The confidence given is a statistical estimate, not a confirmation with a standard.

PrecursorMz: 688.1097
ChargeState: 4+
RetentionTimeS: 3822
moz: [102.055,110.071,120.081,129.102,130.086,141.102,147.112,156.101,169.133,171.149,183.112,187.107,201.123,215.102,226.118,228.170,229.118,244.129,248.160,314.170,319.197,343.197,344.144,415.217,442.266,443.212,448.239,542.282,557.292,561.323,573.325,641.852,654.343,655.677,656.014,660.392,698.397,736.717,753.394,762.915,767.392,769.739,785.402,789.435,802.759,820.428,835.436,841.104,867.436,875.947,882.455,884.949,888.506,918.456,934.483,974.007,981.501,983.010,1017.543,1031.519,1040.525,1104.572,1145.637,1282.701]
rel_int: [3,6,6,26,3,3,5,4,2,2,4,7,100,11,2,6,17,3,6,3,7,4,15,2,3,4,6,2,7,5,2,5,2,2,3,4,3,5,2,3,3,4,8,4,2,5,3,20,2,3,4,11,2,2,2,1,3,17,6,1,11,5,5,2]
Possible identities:
1. DIDVVKDPVEDELHKEVEVIEATK: secure, 99%
PTMs: none; Elemental formula: C120H197N29O44; Theoretical neutral mass: 2748.4069 Da; Precursor mass error: +1.0 ppm; Bond coverage: 22 of 23; Precursor neutral mass: 2748.410 Da
Peaks accounted for: [(102.06, "immonium E"), (110.07, "immonium H"), (129.10, "y1-H2O"), (130.09, "y1-NH3"), (147.11, "y1"), (187.11, "int DV-CO"), (201.12, "a2"), (215.10, "int DV"), (228.17, "int VK"), (229.12, "b2"), (244.13, "int KD"), (248.16, "y2"), (314.17, "int DVV"), (319.20, "y3"), (343.20, "int VKD"), (344.14, "b3"), (415.22, "a4"), (442.27, "int DVVK"), (443.21, "b4"), (448.24, "y4"), (542.28, "b5"), (561.32, "y5"), (573.33, "y10(2+)"), (641.85, "y11(2+)"), (655.68, "y17(3+)"), (656.01, "y17(3+) iso1"), (660.39, "y6"), (698.40, "y12(2+)"), (736.72, "y19(3+)"), (762.92, "y13(2+)"), (767.39, "b7-H2O"), (769.74, "y20(3+)"), (785.40, "b7"), (789.44, "y7"), (802.76, "y21(3+)"), (820.43, "y14(2+)"), (841.10, "y22(3+)"), (875.95, "y15-H2O(2+)"), (882.46, "b8"), (884.95, "y15(2+)"), (888.51, "y8"), (934.48, "y16(2+)"), (974.01, "y17-H2O(2+)"), (983.01, "y17(2+)"), (1017.54, "y9"), (1031.52, "y18-H2O(2+)"), (1040.53, "y18(2+)"), (1104.57, "y19(2+)"), (1145.64, "y10"), (1282.70, "y11")]

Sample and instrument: The material is from Homo sapiens. Sample conditions: material: ejaculated spermatozoa. Digestion of the proteins employed trypsin. The data were collected using HCD fragmentation.